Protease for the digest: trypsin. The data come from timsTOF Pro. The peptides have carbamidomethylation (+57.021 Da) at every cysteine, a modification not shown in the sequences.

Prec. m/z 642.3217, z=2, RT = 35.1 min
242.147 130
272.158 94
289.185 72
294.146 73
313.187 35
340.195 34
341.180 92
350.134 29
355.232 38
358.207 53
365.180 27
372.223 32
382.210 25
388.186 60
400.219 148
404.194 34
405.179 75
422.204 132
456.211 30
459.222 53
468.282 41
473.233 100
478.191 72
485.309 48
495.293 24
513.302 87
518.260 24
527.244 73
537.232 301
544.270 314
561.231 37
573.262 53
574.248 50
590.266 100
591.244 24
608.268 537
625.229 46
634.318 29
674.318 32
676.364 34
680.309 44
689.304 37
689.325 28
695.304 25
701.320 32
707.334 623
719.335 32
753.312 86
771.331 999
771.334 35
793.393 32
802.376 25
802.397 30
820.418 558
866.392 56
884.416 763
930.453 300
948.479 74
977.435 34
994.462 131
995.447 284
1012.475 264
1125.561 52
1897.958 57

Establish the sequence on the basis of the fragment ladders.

Precursor: m/z 642.3217; charge: 2+; neutral mass: 1282.629 Da.

y series, C-terminal residue first, counted from water plus a proton (19.018):
y2 294.146: +275.128 = a gap, perhaps F + Q, or K + M(+15.99)
y3 422.204: +128.058 = Q
y4 537.232: +115.028 = D
y5 608.268: +71.036 = A
y6 771.334: +163.066 = Y
y7 884.416: +113.082 = L/I
y8 1012.475: +128.059 = Q
y9 1125.561: +113.086 = L/I
Last y ion to whole peptide (MH+): 158.08 = a gap, perhaps A + S, or G + T

b-ion series, N-terminus onward, starting at 1.007 (a proton):
b(n) 272.158: +271.151 = residues left unassigned
b(n) 400.219: +128.061 = Q
b(n) 513.302: +113.083 = L/I
b(n) 676.364: +163.062 = Y

Putting the steps together: [gap 158.08]LQLYADQ[gap 275.128]. This is not a full sequence. Any L could be I.

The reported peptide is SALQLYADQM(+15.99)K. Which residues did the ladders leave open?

158.08: SA, 158.069 by calculation
275.128: M(+15.99)K, 275.130 by calculation
The peptide's calculated mass is 1282.623 Da.

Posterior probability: 99%
Peaks accounted for: 884.416 = y7, 707.334 = y6-CH4SO, 820.418 = y7-CH4SO, 608.268 = y5, 544.270 = y5-CH4SO, 537.232 = y4, 995.447 = y8-NH3, 1012.475 = y8, 400.219 = b4, 422.204 = y3, 994.462 = y8-H2O, 242.147 = int. LQ, 473.233 = y4-CH4SO, 272.158 = b3, 513.302 = b5, 405.179 = y3-NH3, 948.479 = y8-CH4SO, 294.146 = y2, 478.191 = int. YADQ, 358.207 = y3-CH4SO, 1125.561 = y9, 485.309 = a5, 355.232 = int. LQL, 313.187 = int. ALQ, 771.334 = y6, 676.364 = b6, 404.194 = y3-H2O, 372.223 = a4, 350.134 = int. YAD, 382.210 = b4-H2O, 591.244 = y5-NH3, 495.293 = b5-H2O